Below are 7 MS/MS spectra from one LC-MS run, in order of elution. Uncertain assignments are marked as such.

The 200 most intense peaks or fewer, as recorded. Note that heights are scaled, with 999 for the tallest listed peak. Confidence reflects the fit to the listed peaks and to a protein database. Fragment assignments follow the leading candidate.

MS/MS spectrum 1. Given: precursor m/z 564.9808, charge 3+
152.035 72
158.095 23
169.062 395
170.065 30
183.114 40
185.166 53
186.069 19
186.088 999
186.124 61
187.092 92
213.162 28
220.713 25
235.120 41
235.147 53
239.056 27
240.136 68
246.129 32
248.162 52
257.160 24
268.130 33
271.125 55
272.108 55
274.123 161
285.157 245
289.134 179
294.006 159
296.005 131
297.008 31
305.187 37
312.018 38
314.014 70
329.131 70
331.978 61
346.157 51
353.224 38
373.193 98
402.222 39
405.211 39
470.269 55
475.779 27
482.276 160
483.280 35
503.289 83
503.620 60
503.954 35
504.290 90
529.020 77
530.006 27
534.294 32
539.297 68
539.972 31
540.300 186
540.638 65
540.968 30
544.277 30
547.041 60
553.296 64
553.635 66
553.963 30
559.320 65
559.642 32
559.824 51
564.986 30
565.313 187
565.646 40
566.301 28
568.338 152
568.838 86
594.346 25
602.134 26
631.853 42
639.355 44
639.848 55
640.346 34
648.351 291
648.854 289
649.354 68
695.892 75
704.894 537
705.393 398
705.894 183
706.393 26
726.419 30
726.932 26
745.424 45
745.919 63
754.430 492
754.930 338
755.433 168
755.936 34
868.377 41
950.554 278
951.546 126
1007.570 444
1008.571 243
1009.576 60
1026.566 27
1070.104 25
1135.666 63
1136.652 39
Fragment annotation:
| m/z | ion |
|---|---|
| 158.10 | a(2) |
| 169.06 | b(2)-NH3 |
| 170.07 | b(2)-NH3 M+1 |
| 185.17 | int. VL-CO |
| 186.09 | b(2) |
| 187.09 | b(2) M+1 |
| 213.16 | int. VL |
| 235.12 | int. PH |
| 246.13 | int. LC(+57.02)-CO |
| 248.16 | y(2) |
| 257.16 | a(3) |
| 268.13 | b(3)-NH3 |
| 274.12 | int. LC(+57.02) |
| 285.16 | b(3) |
| 289.13 | int. C(+57.02)K |
| 373.19 | int. VLC(+57.02) |
| 402.22 | int. LC(+57.02)K |
| 470.27 | y(12) 3+ |
| 482.28 | y(4) |
| 483.28 | y(4) M+1 |
| 503.29 | y(13) 3+ |
| 503.62 | y(13) 3+ M+1 |
| 503.95 | y(13) 3+ M+2 |
| 504.29 | y(9) 2+ |
| 564.99 | prec 3+ |
| 568.34 | y(10) 2+ |
| 568.84 | y(10) 2+ M+1 |
| 648.35 | y(11) 2+ |
| 648.85 | y(11) 2+ M+1 |
| 649.35 | y(11) 2+ M+2 |
| 695.89 | y(12)-H2O 2+ |
| 704.89 | y(12) 2+ |
| 705.39 | y(12) 2+ M+1 |
| 705.89 | y(12) 2+ M+2 |
| 706.39 | y(12) 2+ M+3 |
| 745.42 | y(13)-H2O 2+ |
| 745.92 | y(13)-NH3 2+ |
| 754.43 | y(13) 2+ |
| 754.93 | y(13) 2+ M+1 |
| 755.43 | y(13) 2+ M+2 |
| 755.94 | y(13) 2+ M+3 |
| 1007.57 | y(9) |
| 1008.57 | y(9) M+1 |
| 1009.58 | y(9) M+2 |
| 1135.67 | y(10) |
Best candidate: GQVLC(+57.02)KPGSVK(+57.02)PHTK (tentative, 50%) / GQVLC(+57.02)KPGSVKPH(+57.02)TK (speculative, 10%) / GQVLC(+57.02)K(+57.02)PGSVKPHTK (speculative, 10%)

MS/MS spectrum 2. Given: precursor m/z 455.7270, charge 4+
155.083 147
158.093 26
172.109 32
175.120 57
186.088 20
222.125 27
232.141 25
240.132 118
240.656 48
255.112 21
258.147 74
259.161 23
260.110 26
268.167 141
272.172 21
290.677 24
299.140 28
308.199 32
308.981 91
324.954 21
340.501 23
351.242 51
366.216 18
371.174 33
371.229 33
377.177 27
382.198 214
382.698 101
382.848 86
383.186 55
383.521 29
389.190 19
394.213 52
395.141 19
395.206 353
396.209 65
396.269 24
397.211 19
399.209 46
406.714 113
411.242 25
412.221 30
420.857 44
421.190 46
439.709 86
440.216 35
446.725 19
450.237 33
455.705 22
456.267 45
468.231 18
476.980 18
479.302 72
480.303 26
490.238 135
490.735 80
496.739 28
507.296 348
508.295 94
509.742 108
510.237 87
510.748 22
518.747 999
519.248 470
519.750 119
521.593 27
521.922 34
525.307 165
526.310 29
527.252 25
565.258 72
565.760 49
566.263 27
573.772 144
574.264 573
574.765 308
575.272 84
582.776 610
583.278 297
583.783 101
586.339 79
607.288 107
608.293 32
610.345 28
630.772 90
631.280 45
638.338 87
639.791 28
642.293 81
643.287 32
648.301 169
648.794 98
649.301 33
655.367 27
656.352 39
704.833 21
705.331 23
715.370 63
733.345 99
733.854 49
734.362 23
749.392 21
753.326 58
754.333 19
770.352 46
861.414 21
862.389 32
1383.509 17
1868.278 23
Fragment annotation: nothing assigned
Best candidate: not identified

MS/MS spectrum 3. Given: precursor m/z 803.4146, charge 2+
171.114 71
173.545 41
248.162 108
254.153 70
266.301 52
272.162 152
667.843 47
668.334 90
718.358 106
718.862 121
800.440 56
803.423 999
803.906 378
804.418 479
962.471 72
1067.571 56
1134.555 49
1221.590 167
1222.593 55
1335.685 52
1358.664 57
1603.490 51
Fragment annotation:
| m/z | ion |
|---|---|
| 171.11 | b(2) |
| 248.16 | y(2) |
| 254.15 | b(3)-H2O |
| 272.16 | b(3) |
| 667.84 | y(11) 2+ |
| 718.36 | y(12) 2+ |
| 718.86 | y(12) 2+ M+1 |
| 962.47 | y(7) |
| 1134.56 | y(9) |
| 1221.59 | y(10) |
| 1222.59 | y(10) M+1 |
| 1358.66 | b(12) |
Best candidate: GITISTAH(+57.02)VEYETK (speculative, 15%) / GITISTAHVEYE(+57.02)TK (speculative, 10%) / GITISTAHVE(+57.02)YETK (speculative, 10%)

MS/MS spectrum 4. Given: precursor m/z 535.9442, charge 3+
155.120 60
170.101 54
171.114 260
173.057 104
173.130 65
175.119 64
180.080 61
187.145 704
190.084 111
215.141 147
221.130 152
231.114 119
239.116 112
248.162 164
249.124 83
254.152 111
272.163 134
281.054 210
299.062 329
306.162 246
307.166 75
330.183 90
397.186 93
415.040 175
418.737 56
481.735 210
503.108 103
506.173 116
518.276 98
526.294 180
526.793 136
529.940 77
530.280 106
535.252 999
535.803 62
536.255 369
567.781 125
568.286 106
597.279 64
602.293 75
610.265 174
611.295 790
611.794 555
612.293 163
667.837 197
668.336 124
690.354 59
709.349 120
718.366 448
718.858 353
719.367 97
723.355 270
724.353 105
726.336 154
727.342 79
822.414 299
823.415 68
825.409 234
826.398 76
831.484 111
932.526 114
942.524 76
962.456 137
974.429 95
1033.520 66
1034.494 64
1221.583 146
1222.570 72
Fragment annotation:
| m/z | ion |
|---|---|
| 171.11 | b(2) |
| 248.16 | y(2) |
| 254.15 | b(3)-H2O |
| 272.16 | b(3) |
| 397.19 | int. STAH |
| 481.74 | y(7) 2+ |
| 529.94 | prec-H2O 3+ |
| 530.28 | prec-H2O 3+ M+1 |
| 567.78 | y(9) 2+ |
| 568.29 | y(9) 2+ M+1 |
| 602.29 | y(10)-H2O 2+ |
| 611.30 | y(10) 2+ |
| 611.79 | y(10) 2+ M+1 |
| 612.29 | y(10) 2+ M+2 |
| 667.84 | y(11) 2+ |
| 668.34 | y(11) 2+ M+1 |
| 709.35 | y(12)-H2O 2+ |
| 718.37 | y(12) 2+ |
| 726.34 | y(5) |
| 727.34 | y(5) M+1 |
| 825.41 | y(6) |
| 962.46 | y(7) |
| 1221.58 | y(10) |
Best candidate: GITISTAHVE(+57.02)YETK (tentative, 40%) / GITISTAHVEYE(+57.02)TK (speculative, 30%)

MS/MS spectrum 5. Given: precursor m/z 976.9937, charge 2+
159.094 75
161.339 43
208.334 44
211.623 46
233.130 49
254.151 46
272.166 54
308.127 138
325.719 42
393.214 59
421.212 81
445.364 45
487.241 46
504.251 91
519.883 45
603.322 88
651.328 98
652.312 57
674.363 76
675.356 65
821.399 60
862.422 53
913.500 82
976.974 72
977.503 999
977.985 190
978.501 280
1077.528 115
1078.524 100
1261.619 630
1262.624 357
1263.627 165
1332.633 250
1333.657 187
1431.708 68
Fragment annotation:
| m/z | ion |
|---|---|
| 308.13 | b(3) |
| 393.21 | a(4) |
| 421.21 | b(4) |
| 504.25 | b(5)-H2O |
| 603.32 | b(6)-H2O |
| 651.33 | y(6) |
| 674.36 | b(7)-H2O |
| 1077.53 | y(10) |
| 1078.52 | y(10) M+1 |
| 1261.62 | y(12) |
| 1262.62 | y(12) M+1 |
| 1263.63 | y(12) M+2 |
| 1332.63 | y(13) |
| 1431.71 | y(14) |
Best candidate: SYGLTVAPSPSELGATM(+15.99)AK(+57.02) (speculative, 15%) / SYGLTVAPSPSE(+57.02)LGATM(+15.99)AK (speculative, 10%)

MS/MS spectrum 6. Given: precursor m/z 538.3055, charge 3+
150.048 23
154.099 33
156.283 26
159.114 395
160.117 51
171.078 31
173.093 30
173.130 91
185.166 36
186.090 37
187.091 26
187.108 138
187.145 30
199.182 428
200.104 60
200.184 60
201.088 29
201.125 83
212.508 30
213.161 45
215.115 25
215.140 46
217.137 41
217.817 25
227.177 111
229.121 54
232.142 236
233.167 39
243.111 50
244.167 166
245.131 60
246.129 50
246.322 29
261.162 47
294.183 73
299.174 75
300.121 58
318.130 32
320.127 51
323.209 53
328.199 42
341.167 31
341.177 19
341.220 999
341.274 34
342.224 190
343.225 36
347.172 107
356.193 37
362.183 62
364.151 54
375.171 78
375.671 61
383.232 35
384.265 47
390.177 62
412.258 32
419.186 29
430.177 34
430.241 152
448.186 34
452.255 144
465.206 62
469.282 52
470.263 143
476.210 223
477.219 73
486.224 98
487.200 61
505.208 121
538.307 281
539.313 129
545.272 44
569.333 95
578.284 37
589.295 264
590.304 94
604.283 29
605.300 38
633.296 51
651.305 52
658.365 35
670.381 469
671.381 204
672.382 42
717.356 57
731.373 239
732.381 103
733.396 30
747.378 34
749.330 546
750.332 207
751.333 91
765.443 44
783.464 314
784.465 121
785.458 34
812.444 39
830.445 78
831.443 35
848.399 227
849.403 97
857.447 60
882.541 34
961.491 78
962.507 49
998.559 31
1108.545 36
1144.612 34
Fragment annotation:
| m/z | ion |
|---|---|
| 173.13 | int. TV-CO |
| 185.17 | int. VL-CO |
| 186.09 | int. GGA |
| 187.15 | int. LT-CO |
| 199.18 | a(2) |
| 200.18 | a(2) M+1 |
| 201.13 | int. TV |
| 213.16 | int. VL |
| 215.14 | int. LT |
| 227.18 | b(2) |
| 229.12 | int. VE |
| 243.11 | int. GGAG |
| 244.17 | y(2) |
| 299.17 | int. IGGA |
| 320.13 | int. GFD |
| 323.21 | b(4)-H2O |
| 341.22 | b(4) |
| 342.22 | b(4) M+1 |
| 343.23 | b(4) M+2 |
| 383.23 | y(7)-H2O 2+ |
| 384.27 | a(5) |
| 412.26 | b(5) |
| 452.26 | y(4)-H2O |
| 469.28 | b(6) |
| 470.26 | y(4) |
| 538.31 | prec 3+ |
| 569.33 | y(5) |
| 670.38 | y(6) |
| 671.38 | y(6) M+1 |
| 672.38 | y(6) M+2 |
| 731.37 | b(8) |
| 732.38 | b(8) M+1 |
| 783.46 | y(7) |
| 784.47 | y(7) M+1 |
| 830.45 | b(9) |
| 831.44 | b(9) M+1 |
| 882.54 | y(8) |
Best candidate: IIGGAGFDVLTVEPPK (firm, 99%)
Calculated monoisotopic mass: 1611.8872 Da; Error: +4.6 ppm; Bonds covered: 10 of 15; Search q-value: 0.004

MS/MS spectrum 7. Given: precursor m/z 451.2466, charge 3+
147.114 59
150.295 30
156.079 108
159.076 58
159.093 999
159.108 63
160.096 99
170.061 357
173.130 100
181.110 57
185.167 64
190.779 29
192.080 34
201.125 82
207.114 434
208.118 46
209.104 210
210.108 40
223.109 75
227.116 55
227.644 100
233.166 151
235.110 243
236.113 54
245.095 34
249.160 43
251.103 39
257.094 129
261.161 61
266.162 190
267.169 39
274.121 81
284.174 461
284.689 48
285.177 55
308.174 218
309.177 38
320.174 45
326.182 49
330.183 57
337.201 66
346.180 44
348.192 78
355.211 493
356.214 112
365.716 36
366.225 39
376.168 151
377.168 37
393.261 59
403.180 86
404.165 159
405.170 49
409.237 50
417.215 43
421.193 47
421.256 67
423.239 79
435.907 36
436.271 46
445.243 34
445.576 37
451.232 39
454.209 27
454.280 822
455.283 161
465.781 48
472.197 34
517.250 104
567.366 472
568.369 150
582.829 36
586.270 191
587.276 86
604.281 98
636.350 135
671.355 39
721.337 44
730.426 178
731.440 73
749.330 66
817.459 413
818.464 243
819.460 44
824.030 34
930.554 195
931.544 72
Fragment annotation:
| m/z | ion |
|---|---|
| 147.11 | y(1) |
| 159.09 | immonium W |
| 160.10 | immonium W M+1 |
| 173.13 | int. LS-CO |
| 181.11 | int. AH-CO |
| 201.13 | int. LS |
| 207.11 | int. SF-CO |
| 208.12 | int. SF-CO M+1 |
| 209.10 | int. AH |
| 210.11 | int. AH M+1 |
| 223.11 | int. SY-CO |
| 227.64 | y(4) 2+ |
| 233.17 | int. FL-CO |
| 235.11 | int. SF |
| 236.11 | int. SF M+1 |
| 251.10 | int. SY |
| 261.16 | int. FL |
| 266.16 | y(2)-H2O |
| 274.12 | b(2) |
| 284.17 | y(2) |
| 285.18 | y(2) M+1 |
| 308.17 | int. VAH |
| 309.18 | int. VAH M+1 |
| 330.18 | int. SFL-H2O |
| 337.20 | y(3)-H2O |
| 348.19 | int. SFL |
| 355.21 | y(3) |
| 356.21 | y(3) M+1 |
| 365.72 | y(6) 2+ |
| 403.18 | b(3)-H2O |
| 409.24 | y(7) 2+ |
| 421.19 | b(3) |
| 421.26 | int. LVAH |
| 436.27 | y(4)-H2O |
| 445.24 | prec-NH3 3+ |
| 445.58 | prec-NH3 3+ M+1 |
| 454.28 | y(4) |
| 455.28 | y(4) M+1 |
| 465.78 | y(8) 2+ |
| 567.37 | y(5) |
| 568.37 | y(5) M+1 |
| 582.83 | y(10) 2+ |
| 730.43 | y(6) |
| 817.46 | y(7) |
| 818.46 | y(7) M+1 |
| 819.46 | y(7) M+2 |
| 930.55 | y(8) |
Best candidate: WSFLSYLVAHK at M+1 (firm, 99%)
Calculated monoisotopic mass: 1349.7132 Da; Bonds covered: 10 of 10; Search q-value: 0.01; Taxon: Methylocapsa palsarum

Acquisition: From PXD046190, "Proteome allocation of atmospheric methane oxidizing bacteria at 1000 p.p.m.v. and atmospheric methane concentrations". Species listed for the study: Methylocystis rosea SV97 and Methylocapsa palsarum. The study asks how atmospheric methane-oxidizing bacteria adjust their proteome to grow on air. Filter cultures of three strains (Methylocapsa gorgona MG08, Methylocystis rosea SV97, Methylocapsa palsarum NE2) were grown on air (~1.9 p.p.m.v. CH4) for seven months or on ~1000 p.p.m.v. CH4 in air for two weeks. Their proteomes were compared by label-free LC-MS/MS. Conditions of this sample: strain: MG08; material: cells from filter culture. Enzymatic digestion was performed using trypsin. Acquired on Orbitrap Exploris 480 with HCD.